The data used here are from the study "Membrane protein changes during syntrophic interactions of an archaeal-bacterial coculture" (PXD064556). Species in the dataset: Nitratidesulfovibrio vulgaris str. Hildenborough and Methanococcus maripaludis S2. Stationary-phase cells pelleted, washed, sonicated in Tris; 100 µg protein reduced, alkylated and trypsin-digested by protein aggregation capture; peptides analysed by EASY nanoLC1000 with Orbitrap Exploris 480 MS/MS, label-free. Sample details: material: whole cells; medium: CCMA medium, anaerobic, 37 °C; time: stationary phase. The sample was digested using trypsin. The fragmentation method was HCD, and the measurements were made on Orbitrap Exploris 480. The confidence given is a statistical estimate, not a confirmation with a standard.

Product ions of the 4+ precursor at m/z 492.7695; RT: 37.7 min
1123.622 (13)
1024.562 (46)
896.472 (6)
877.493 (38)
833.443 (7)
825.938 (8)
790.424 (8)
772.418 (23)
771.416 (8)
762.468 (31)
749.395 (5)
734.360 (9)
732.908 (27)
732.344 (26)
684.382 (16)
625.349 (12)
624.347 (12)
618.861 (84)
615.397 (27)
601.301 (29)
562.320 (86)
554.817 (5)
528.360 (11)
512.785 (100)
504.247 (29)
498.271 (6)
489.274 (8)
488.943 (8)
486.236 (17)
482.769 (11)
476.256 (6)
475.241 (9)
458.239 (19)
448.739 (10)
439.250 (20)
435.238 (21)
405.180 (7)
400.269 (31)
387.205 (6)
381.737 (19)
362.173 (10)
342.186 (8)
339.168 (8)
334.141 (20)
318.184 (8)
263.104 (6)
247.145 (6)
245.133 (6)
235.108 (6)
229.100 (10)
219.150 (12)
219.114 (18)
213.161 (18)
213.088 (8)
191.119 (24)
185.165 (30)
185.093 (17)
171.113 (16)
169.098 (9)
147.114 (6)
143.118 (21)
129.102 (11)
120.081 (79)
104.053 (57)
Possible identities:
* VAFADPMLVFDFSKPRK [99%]
Modified residues: none; Chemical formula: C93H142N22O23S; Precursor error: +7.6 ppm; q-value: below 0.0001; Precursor neutral mass: 1967.049 Da
Fragment assignments: 104.053: immonium M, 120.081: immonium F, 129.102: y1-H2O, 143.118: a2, 147.114: y1, 171.113: b2, 185.093: internal-DP-CO, 185.165: internal-LV-CO, 191.119: internal-AF-CO, 213.088: internal-DP, 213.161: internal-LV, 219.114: internal-AF, 219.150: internal-VF-CO, 229.100: internal-PM, 235.108: internal-FS, 245.133: internal-ML, 247.145: internal-VF, 263.104: internal-FD, 318.184: b3, 334.141: internal-FAD, 342.186: internal-PML, 362.173: internal-VFD, 381.737: y6++, 400.269: y3, 405.180: internal-AFAD, 439.250: y7++, 476.256: a5, 486.236: b5-H2O, 488.943: y12+++, 489.274: y12+++ 13C, 504.247: b5, 512.785: y8++, 528.360: y4, 562.320: y9++, 601.301: b6, 615.397: y5, 618.861: y10++, 684.382: y11++, 732.344: b7, 732.908: y12++, 762.468: y6, 790.424: y13++, 825.938: y14++, 877.493: y7, 1024.562: y8, 1123.622: y9